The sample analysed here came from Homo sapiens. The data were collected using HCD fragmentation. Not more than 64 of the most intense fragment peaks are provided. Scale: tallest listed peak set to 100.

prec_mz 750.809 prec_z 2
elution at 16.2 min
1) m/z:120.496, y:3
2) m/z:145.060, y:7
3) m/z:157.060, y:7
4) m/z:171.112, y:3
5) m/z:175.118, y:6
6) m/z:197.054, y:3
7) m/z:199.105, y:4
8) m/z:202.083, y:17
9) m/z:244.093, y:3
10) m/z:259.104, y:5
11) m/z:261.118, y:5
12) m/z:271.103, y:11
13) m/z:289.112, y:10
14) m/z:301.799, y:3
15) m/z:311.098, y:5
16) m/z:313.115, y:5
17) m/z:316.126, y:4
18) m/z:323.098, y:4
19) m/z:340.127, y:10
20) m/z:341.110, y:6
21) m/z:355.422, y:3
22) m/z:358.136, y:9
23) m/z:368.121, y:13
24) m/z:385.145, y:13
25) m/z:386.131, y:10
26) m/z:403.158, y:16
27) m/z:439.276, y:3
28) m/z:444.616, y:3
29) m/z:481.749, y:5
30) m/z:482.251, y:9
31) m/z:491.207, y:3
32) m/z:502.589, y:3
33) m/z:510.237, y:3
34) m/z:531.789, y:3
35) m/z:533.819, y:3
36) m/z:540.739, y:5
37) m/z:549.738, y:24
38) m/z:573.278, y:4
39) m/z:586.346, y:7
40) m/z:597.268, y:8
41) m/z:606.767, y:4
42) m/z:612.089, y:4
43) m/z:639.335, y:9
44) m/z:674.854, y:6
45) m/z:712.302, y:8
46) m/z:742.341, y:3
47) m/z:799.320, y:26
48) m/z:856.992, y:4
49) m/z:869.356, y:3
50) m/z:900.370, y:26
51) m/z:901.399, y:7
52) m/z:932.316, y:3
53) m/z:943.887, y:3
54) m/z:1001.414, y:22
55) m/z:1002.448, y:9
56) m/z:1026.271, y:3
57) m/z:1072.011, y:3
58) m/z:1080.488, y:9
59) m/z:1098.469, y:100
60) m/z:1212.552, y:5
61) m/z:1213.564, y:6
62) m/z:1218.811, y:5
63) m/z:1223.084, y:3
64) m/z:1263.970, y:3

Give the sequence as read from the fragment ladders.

In neutral form, the 2+ precursor at m/z 750.809 has a mass of 1499.603 Da.

y series read C-terminus first; origin at water plus a proton (19.018):
y1 175.118: +156.100 = R
y? 510.237: +335.119 = residues left unassigned
y? 597.268: +87.031 = S
y? 712.302: +115.034 = D
y? 799.320: +87.018 = S
y? 900.370: +101.050 = T
y? 1001.414: +101.044 = T
y? 1098.469: +97.055 = P
Subtract the last y ion from the whole peptide (MH+): 402.14 = residues left unassigned

b series, read from the N-terminus, starting from a proton (1.007):
b2 145.060: +144.053 = a gap consistent with G + S
b3 202.083: +57.023 = G
b4 289.112: +87.029 = S
b5 403.158: +114.046 = N

Result: {144.053}GSNPTTSDS{335.119}R, incomplete where a mass is shown.

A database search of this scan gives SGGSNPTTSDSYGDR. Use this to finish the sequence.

SG accounts for the 144.053 gap (calc. 144.053).
YGD accounts for the 335.119 gap (calc. 335.112).
Peptide mass: 1499.612 Da (calculated).

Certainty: confident, 99%
Fragment annotation:
mz,ion
145.060,b2
175.118,y1
202.083,b3
259.104,GSN internal
261.118,a4
271.103,b4-18
289.112,b4
316.126,GGSN internal
385.145,b5-18
386.131,b5-17
403.158,b5
510.237,y4
540.739,y10-18^2
549.738,y10^2
597.268,y5
606.767,y11^2
712.302,y6
799.320,y7
900.370,y8
1001.414,y9
1098.469,y10